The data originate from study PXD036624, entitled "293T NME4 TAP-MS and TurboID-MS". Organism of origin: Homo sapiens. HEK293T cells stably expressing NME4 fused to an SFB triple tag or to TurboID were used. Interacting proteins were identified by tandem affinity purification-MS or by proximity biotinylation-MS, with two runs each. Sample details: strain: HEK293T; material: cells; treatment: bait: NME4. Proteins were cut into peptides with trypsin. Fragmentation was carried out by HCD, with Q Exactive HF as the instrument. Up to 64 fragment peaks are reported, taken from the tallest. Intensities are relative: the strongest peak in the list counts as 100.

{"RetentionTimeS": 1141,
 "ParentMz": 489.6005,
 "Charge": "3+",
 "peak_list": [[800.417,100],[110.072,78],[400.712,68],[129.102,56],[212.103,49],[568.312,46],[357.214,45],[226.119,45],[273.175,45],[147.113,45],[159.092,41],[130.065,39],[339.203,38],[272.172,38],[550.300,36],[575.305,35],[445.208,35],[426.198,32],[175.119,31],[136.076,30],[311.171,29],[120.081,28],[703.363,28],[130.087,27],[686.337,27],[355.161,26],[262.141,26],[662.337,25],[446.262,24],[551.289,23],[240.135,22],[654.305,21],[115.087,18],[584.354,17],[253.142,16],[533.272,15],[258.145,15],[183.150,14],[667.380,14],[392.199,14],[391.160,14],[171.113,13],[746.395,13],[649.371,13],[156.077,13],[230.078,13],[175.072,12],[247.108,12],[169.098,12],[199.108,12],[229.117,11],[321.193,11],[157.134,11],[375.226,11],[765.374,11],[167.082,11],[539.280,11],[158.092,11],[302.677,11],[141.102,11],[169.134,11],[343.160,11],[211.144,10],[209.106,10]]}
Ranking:
1. EKVPNVPQEALDK (very high)
Theoretical neutral mass: 1465.7777 Da; Matched intensity: 56%; From protein: von Willebrand factor A domain-containing protein 8 (VWA8, A3KMH1); Species: Homo sapiens; Neutral mass: 1465.780 Da; Order not shown by the fragments: E1-K2, P4-N5
What each peak is: y1+ 147.113; y2+ 262.141; y3+ 375.226; y4+ 446.262; y5+ 575.305; y6+ 703.363; y7+ 800.417; y7++ 400.712; b2+ 258.145; b3+ 357.214; b5+ 568.312; b6+ 667.380; y1-H2O+ 129.102; y1-NH3+ 130.087; y6-NH3+ 686.337; y7-NH3++ 392.199; b2-H2O+ 240.135; b3-H2O+ 339.203; b5-H2O+ 550.300; b5-NH3+ 551.289; b6-H2O+ 649.371; internal-PN 212.103; internal-PQ 226.119; internal-LD 229.117; internal-VPN 311.171; internal-PQE 355.161; internal-PQEA 426.198; internal-PQEAL 539.280